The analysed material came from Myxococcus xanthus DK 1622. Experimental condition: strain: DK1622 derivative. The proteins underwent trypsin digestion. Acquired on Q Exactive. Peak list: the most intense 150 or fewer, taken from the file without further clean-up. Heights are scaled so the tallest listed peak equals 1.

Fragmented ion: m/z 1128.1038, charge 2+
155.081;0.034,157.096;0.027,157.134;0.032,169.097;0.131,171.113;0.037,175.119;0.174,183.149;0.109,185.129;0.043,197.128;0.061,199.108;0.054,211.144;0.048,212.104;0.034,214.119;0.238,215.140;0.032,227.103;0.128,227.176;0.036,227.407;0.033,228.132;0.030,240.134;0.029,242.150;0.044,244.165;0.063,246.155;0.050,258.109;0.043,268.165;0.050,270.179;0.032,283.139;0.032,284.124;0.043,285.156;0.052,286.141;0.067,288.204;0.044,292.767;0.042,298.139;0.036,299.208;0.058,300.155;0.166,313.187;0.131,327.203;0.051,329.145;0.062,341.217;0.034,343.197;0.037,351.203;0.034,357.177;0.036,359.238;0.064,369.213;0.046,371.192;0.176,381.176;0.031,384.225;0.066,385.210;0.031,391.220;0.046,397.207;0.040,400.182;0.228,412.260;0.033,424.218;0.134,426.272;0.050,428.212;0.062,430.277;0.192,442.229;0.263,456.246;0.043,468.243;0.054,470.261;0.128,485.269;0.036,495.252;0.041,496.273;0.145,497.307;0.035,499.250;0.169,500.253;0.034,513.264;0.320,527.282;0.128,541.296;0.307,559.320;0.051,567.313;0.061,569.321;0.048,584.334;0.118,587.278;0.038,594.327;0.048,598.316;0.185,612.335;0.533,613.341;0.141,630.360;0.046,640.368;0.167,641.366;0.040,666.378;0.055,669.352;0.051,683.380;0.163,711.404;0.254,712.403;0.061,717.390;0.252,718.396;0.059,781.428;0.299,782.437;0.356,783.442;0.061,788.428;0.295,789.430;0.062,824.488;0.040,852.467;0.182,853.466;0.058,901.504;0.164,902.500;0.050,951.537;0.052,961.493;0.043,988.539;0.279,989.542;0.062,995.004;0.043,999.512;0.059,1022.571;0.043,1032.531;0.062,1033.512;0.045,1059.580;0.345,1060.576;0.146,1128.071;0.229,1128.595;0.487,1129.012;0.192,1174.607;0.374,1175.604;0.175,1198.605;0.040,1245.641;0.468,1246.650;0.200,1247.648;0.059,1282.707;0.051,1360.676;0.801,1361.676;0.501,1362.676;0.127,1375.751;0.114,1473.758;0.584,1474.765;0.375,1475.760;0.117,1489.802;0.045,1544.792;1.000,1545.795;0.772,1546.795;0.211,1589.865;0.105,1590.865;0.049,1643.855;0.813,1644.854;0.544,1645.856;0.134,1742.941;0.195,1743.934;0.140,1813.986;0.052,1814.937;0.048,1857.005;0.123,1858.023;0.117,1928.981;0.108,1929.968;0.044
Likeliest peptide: AAALDAVVALDADASLASAEAALR
P(correct): 0.90
PTMs: none; Molecular formula: C96H163N27O35; Backbone bonds with an ion: 21 of 23; Source protein: WD domain G-beta repeat/PBS lyase HEAT-like repeat protein (MXAN_0142, Q1DFZ8); Protein positions: 693-716; Protein's organism: Myxococcus xanthus; Measured neutral mass: 2254.193 Da
Identified fragments:
175.119,y1
288.204,y2
359.238,y3
430.277,y4
559.320,y5
630.360,y6
717.390,y7
788.428,y8
901.504,y9
988.539,y10
1059.580,y11
1174.607,y12
1245.641,y13
1360.676,y14
1473.758,y15
1544.792,y16
1643.855,y17
1742.941,y18
1813.986,y19
1928.981,y20
214.119,b3
327.203,b4
442.229,b5
513.264,b6
612.335,b7
711.404,b8
782.437,b9
424.218,b5-18
495.252,b6-18
594.327,b7-18
299.208,a4
485.269,a6
157.134,internal AL-28
171.113,internal AV
185.129,internal AL
258.109,internal ADA
270.179,internal AVV
286.141,internal DAV
300.155,internal ALD
341.217,internal AVVA
343.197,internal ASLA
371.192,internal AALD
385.210,internal DAVV
613.341,b7 13C
712.403,b8 13C
718.396,y7 13C
783.442,b9 13C
789.430,y8 13C
902.500,y9 13C
989.542,y10 13C
1060.576,y11 13C
1175.604,y12 13C
1246.650,y13 13C
1247.648,y13 13C2
1361.676,y14 13C
1362.676,y14 13C2
1474.765,y15 13C
1475.760,y15 13C2
1545.795,y16 13C
1546.795,y16 13C2
1644.854,y17 13C
1645.856,y17 13C2
1743.934,y18 13C
1929.968,y20 13C